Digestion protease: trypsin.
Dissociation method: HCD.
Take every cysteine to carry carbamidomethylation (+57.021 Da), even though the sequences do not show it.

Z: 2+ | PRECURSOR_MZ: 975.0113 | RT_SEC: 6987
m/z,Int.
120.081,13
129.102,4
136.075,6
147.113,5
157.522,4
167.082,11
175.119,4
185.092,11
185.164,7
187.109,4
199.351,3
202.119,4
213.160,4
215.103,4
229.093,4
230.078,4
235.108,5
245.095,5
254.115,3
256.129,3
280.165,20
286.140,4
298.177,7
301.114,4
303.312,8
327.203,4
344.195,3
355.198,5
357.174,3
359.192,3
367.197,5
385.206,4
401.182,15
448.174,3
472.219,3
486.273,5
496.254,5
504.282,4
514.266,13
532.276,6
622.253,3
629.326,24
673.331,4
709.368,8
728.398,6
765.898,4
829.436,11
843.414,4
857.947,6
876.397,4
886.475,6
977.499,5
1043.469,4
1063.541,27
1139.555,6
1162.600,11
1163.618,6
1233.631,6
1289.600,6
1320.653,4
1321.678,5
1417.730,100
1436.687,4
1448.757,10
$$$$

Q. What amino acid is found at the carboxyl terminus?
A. Arginine (R)

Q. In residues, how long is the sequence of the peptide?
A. 18 residues long.

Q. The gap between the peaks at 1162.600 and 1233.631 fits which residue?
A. That is a gap of 71.031, so it matches alanine (A) (residue mass 71.037).

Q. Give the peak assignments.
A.
| m/z | ion |
|---|---|
| 175.119 | y1 +R |
| 728.398 | y6 |
| 829.436 | y7 +T |
| 1063.541 | y9 +SF |
| 1162.600 | y10 +V |
| 1233.631 | y11 +A |
| 709.368 | y13^2 +PS |
| 765.898 | y14^2 +L |
| 857.947 | y16^2 +PS |
| 235.108 | b2 +FS |
| 532.276 | b5 +PSL |
| 629.326 | b6 +P |
| 886.475 | b9 +SAV |
| 1417.730 | b14 |
| 401.182 | b4-18 |
| 514.266 | b5-18 |
| 504.282 | a5 |
| 167.082 | int. SP-18 |
| 185.092 | int. SP |
| 187.109 | int. VS |
| 256.129 | int. PSA |
| 280.165 | int. PSL-18 |
| 298.177 | int. PSL |
| 355.198 | int. PSAV |
| 385.206 | int. SPSL |
| 120.081 | Imm-F |

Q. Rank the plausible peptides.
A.
#1 FSPSLPSAVSFTVPEVER | probable

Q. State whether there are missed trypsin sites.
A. Zero missed sites.

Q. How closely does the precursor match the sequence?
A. A theoretical m/z of 975.0044 puts the error at +7.1 ppm.

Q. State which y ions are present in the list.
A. y1, y6, y7, y9, y10, y11, y13, y14 and y16.

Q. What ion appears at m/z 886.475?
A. m/z 886.475 is assigned as b9, that is, the first 9 residues (FSPSLPSAV), charge 1+.